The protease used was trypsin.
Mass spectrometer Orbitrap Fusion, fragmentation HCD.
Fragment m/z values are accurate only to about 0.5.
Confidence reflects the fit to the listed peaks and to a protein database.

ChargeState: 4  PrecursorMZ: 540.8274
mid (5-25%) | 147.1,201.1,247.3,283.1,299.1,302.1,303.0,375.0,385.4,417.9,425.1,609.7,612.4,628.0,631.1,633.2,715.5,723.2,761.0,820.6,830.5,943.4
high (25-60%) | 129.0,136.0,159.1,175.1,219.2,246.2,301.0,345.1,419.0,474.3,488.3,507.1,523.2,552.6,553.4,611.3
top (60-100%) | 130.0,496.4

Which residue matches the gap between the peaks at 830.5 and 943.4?
The spacing of 112.9 matches leucine or isoleucine (L/I), whose residue mass is 113.1.

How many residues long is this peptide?
19 residues.

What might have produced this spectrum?
RLDLIHTAALLLDKNNLVK
Conf.: 99%
Close rivals: none found

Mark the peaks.
m/z 496.4: b9++
m/z 246.2: y2
m/z 611.3: b5
m/z 129.0: a1 or y1-H2O
m/z 552.6: b10++
m/z 425.1: b7++
m/z 375.0: b6++
m/z 147.1: y1
m/z 385.4: b3
m/z 830.5: y7
m/z 943.4: y8
m/z 609.7: b11++
m/z 631.1: y17+++
m/z 715.5: y6
m/z 723.2: b13++